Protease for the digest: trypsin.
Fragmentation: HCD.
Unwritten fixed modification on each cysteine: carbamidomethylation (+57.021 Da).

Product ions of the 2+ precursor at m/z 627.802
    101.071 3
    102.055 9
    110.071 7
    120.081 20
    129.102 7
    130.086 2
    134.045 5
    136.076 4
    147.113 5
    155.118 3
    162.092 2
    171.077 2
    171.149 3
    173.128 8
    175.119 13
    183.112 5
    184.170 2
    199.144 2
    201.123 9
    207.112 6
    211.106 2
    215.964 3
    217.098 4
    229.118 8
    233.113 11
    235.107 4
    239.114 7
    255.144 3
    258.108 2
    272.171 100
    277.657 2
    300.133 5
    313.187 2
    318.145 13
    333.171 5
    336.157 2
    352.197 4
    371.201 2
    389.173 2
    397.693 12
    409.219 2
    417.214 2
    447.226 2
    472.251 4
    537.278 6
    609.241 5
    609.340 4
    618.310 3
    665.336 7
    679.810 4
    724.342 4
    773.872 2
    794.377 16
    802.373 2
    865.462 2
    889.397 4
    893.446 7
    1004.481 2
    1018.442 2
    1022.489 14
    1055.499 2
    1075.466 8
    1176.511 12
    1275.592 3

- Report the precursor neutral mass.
  Take the m/z, subtract 1.00728, multiply what remains by 2, and you get 1253.589 Da.

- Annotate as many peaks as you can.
  101.071 (Imm-Q), 102.055 (Imm-E), 110.071 (Imm-H), 134.045 (y1), 233.113 (y2), 239.114 (b2), 333.171 (b6(2+)), 352.197 (b3), 397.693 (b7(2+)), 409.219 (b4), 447.226 (b8(2+)), 537.278 (b5), 665.336 (b6), 794.377 (b7), 893.446 (b8), 1004.481 (b9-18), 1022.489 (b9)

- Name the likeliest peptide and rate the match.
  HTLGQQEVEVD [very high]

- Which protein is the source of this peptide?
  N-acetylglucosamine-6-phosphate deacetylase (Amdhd2, Q8JZV7), residues 306 to 316.

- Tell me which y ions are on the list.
  y1 and y2.

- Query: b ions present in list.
  b2, b3, b4, b5, b6, b7, b8 and b9.

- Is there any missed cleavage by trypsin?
  None.